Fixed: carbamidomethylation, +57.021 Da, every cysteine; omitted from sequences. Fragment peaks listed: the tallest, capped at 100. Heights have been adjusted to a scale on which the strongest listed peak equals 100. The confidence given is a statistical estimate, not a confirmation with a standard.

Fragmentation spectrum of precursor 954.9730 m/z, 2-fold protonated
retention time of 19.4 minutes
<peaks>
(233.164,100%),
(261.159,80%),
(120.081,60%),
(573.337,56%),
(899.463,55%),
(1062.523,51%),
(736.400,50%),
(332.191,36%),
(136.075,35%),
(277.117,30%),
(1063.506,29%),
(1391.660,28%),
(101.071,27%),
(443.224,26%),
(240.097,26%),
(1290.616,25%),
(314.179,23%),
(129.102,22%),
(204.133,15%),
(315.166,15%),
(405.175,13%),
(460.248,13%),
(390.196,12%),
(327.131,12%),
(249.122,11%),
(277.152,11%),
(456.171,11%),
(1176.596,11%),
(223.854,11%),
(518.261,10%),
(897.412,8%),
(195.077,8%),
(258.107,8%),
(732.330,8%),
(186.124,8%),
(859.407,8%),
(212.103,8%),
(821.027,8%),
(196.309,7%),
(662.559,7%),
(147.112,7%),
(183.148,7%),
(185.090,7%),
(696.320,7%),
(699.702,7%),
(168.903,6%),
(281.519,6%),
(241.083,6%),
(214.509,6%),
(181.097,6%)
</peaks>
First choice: IFEQTDLYYYLQQGK, 99%
Modifications: none
Formula: C90H129N19O27
Calculated mass: 1907.9305 Da
Explained intensity: 83%
Bond coverage: 12 of 14
Protein match: Uncharacterized protein DDB_G0279527 (DDB_G0279527, Q54WN8)
Residues: 1032-1046
Protein's organism: Dictyostelium discoideum
Observed mass: 1907.931 Da
Residues the ladder does not order: I1-F2, D6-L7
Fragment assignments:
233.164  a2
261.159  b2
120.081  Imm-F
573.337  y5
899.463  y7
1062.523  y8
736.400  y6
332.191  y3
136.075  Imm-Y
277.117  internal FE
1391.660  y11
101.071  Imm-Q
443.224  y4-17
240.097  internal EQ-18
1290.616  y10
314.179  y3-18
129.102  y1-18
204.133  y2
315.166  y3-17
405.175  internal FEQ
460.248  y4
390.196  b3
327.131  internal YY
249.122  internal FE-28
277.152  internal LY
518.261  b4
258.107  internal EQ
186.124  y2-18
147.112  y1

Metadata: Species in the dataset: Dictyostelium discoideum and Salmonella enterica subsp. enterica serovar Typhimurium str. 14028S. Conditions of this sample: fraction: gel slice 2. Proteins were subjected to digestion with trypsin. Note that the data were acquired on Q Exactive with HCD fragmentation.